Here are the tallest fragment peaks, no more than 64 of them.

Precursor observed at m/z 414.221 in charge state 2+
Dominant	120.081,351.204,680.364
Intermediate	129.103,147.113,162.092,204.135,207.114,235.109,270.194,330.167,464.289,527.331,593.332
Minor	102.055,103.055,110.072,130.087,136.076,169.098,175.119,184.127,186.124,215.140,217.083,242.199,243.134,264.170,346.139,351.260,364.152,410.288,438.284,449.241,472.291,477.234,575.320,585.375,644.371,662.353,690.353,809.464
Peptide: FSELFGK
Conf.: 85%
Also possible: FSEIFGK (15%)
These differ only by I and L, which have the same mass.
Elemental formula: C40H58N8O11; Matched intensity: 87%; Bond coverage: 6 of 6; Observed mass: 826.427 Da; Order not shown by the fragments: none
Marked peaks (best match):
120.08 Imm-F
680.36 y6
351.20 y3
593.33 y5
207.11 a2
204.14 y2
464.29 y4
330.17 internal SEL
129.10 y1-H2O
147.11 y1
235.11 b2
575.32 y5-H2O
217.08 internal SE
662.35 y6-H2O
346.14 b3-H2O
243.13 internal EL
130.09 y1-NH3
186.12 y2-H2O
102.06 Imm-E
215.14 internal EL-CO
477.23 b4
364.15 b3
449.24 a4

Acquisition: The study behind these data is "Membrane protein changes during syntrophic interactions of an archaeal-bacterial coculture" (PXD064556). Species in the dataset: Nitratidesulfovibrio vulgaris str. Hildenborough and Methanococcus maripaludis S2. Conditions of this sample: material: whole cells; medium: CCMA medium, anaerobic, 37 °C; time: stationary phase. The digesting enzyme was trypsin. Acquired on Orbitrap Exploris 480 with HCD.